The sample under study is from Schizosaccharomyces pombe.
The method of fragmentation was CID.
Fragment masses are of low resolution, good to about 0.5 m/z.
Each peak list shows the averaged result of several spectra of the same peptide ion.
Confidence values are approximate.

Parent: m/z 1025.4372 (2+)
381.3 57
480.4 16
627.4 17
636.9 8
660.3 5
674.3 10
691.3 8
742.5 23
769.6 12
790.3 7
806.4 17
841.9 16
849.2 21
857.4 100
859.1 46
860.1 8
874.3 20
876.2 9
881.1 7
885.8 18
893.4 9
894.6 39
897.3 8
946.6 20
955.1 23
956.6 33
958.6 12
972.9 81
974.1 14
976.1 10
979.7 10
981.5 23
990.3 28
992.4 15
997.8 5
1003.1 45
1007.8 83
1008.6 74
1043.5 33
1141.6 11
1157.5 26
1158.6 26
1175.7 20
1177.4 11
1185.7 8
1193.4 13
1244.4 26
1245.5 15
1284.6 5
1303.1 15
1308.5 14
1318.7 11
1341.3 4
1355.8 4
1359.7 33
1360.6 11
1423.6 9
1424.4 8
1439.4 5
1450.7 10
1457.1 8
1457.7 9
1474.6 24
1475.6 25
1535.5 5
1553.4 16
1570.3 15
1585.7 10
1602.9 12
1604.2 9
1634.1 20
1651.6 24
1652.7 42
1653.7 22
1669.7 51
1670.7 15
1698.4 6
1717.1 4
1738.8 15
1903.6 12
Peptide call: DFANQDDSNSVDDFVSFK
Probability: 99%
Calculated monoisotopic mass: 2048.8599 Da | Intensity explained: 53% | Bond coverage: 15 of 17 | Protein: Anaphase-promoting complex subunit 4 (cut20, O42839)
Peak labels: y(3) 381.3 | y(4) 480.4 | y(5) 627.4 | b(6)-NH3 674.3 | b(6) 691.3 | y(6) 742.5 | b(7) 806.4 | y(7) 857.4 | y(15)++ 859.1 | b(8)-NH3 876.2 | b(8) 893.4 | y(16)++ 894.6 | y(8) 956.6 | b(9)-NH3 990.3 | y(9) 1043.5 | y(10) 1157.5 | b(11) 1193.4 | y(11) 1244.4 | y(11) isotope 1245.5 | b(12) 1308.5 | y(12) 1359.7 | y(12) isotope 1360.6 | b(13) 1423.6 | b(13) isotope 1424.4 | y(13)-NH3 1457.7 | y(13) 1474.6 | y(13) isotope 1475.6 | y(14)-NH3 1585.7 | y(14) 1602.9 | b(15)-H2O 1651.6 | b(15)-NH3 1652.7 | b(15)-NH3 isotope 1653.7 | b(15) 1669.7 | b(15) isotope 1670.7 | b(16)-H2O 1738.8 | b(17) 1903.6